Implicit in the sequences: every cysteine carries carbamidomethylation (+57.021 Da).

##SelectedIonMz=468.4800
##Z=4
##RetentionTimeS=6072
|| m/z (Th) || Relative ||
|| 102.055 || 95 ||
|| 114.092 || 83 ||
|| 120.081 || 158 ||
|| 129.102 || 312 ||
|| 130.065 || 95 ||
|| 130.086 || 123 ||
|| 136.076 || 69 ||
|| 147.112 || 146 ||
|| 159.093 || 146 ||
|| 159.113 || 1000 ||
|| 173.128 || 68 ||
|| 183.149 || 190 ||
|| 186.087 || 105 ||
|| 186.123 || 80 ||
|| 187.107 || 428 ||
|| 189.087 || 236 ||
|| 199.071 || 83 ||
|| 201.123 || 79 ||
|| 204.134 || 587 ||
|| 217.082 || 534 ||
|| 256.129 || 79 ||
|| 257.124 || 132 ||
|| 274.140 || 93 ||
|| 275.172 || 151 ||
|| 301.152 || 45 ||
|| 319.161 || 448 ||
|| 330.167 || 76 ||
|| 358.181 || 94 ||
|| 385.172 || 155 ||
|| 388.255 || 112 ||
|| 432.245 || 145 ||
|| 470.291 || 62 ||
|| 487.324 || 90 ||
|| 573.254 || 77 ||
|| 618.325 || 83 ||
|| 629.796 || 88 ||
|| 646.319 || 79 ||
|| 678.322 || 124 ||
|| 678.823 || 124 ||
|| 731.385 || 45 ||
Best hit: SVSELPIM[+15.9949]HQDWLN[+0.9840]GK
Match confidence: 90%
Other candidates: SVSELPIMH[+15.9949]QDWLN[+0.9840]GK, 5%
The doubt is over which residue is modified.
Mods: oxidation on M8 and deamidation on N14; Formula: C82H127N21O27S; Monoisotopic mass: 1869.8931 Da; Matched intensity: 78%; Cleavages seen: 10 of 15; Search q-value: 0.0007; Observed mass: 1869.891 Da; Stretches of unproven order: S1-V2, E4-L5, M8-D11
Identified fragments (best match): 159.113: a(2)+, 204.134: y(2)+, 217.082: internal SE, 319.161: y(3)+, 187.107: b(2)+, 129.102: y(1)-H2O+, 189.087: internal SE-CO, 385.172: b(4)-H2O+, 147.112: y(1)+, 159.093: immonium W, 432.245: y(4)+, 678.322: y(11)++, 678.823: y(11)++ M+1, 130.086: y(1)-NH3+, 102.055: immonium E, 358.181: internal PIM[+15.9949], 274.140: b(3)+, 629.796: y(10)++, 618.325: y(5)+, 199.071: internal SE-H2O, 186.123: y(2)-H2O+, 256.129: b(3)-H2O+, 573.254: y(9)++, 330.167: internal SEL, 301.152: y(5)-NH3++

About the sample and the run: The sample was sourced from Homo sapiens. Sample details: strain: Saos-2; material: cells; extract: co-immunoprecipitate. The protease used was trypsin. The mass spectrometer used was Q Exactive HF, with HCD as the fragmentation method.